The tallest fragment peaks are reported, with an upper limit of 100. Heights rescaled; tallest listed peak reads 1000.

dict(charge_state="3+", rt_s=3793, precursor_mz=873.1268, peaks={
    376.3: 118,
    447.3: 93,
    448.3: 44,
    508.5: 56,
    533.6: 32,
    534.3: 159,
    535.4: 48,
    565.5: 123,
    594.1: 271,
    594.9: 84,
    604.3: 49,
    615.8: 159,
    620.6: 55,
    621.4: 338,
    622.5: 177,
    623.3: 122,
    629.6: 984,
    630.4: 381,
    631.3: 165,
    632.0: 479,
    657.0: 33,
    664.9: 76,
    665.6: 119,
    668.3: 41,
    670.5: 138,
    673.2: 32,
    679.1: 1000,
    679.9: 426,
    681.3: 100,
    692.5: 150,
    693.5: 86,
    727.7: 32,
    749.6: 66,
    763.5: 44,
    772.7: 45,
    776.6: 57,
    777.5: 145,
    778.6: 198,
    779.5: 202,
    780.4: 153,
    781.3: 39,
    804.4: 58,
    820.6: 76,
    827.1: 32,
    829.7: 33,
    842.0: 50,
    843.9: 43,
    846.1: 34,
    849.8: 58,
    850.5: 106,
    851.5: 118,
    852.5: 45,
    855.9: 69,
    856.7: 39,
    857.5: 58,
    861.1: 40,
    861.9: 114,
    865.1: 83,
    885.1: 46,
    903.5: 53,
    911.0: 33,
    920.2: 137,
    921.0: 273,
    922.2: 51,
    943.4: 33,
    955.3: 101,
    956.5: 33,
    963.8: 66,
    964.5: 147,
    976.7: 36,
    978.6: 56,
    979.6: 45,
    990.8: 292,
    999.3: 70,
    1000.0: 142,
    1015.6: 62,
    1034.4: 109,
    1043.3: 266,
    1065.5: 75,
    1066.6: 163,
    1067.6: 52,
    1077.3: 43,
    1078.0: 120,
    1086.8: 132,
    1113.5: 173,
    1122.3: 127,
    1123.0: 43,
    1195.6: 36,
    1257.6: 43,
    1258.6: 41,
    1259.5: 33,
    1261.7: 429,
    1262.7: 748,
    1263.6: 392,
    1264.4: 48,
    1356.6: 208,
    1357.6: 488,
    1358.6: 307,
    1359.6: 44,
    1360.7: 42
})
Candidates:
1. [+229.1629]-EGDHSFINGAVPVSQASASSAK[+229.1629] (prob. 0.99)
Mods: a TMT 6/10/11-plex tag on the N-terminus and a TMT 6/10/11-plex tag on K22 | Monoisotopic mass: 2616.3549 Da | Precursor error: +1.4 ppm | Share of listed intensity explained: 36% | Cleavages seen: 15 of 21 | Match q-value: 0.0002 | Organism: Homo sapiens | Order taken from the database: E1-H4, S5-I7, P12-V13
Assigned peaks: 376.3 y1, 447.3 y2, 534.3 y3, 535.4 y3 13C, 565.5 b8 2+, 594.1 b9 2+, 604.3 y4-NH3, 621.4 y4, 622.5 y4 13C, 629.6 b10 2+, 668.3 b4, 679.1 b11 2+, 681.3 y12 2+, 692.5 y5, 693.5 y5 13C, 779.5 y6, 850.5 y7, 920.2 b16 2+, 978.6 y8, 1015.6 b7, 1065.5 y9, 1257.6 b10, 1258.6 b10 13C, 1261.7 y11, 1356.6 b11

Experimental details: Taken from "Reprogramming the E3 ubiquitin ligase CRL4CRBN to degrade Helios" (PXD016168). Species sampled: Homo sapiens. Sample conditions: run type: fraction series; strain: Jurkat; material: cells; health: T-cell acute lymphoblastic leukemia cell line; time: 4 hours; tmt channels: vehicle (DMSO) x3, ALV1 1 µM, ALV2 1 µM; fraction: 4. For digestion, trypsin was used. Data were collected with CID fragmentation on Orbitrap Fusion Lumos. Fragment tolerance: 0.5 m/z.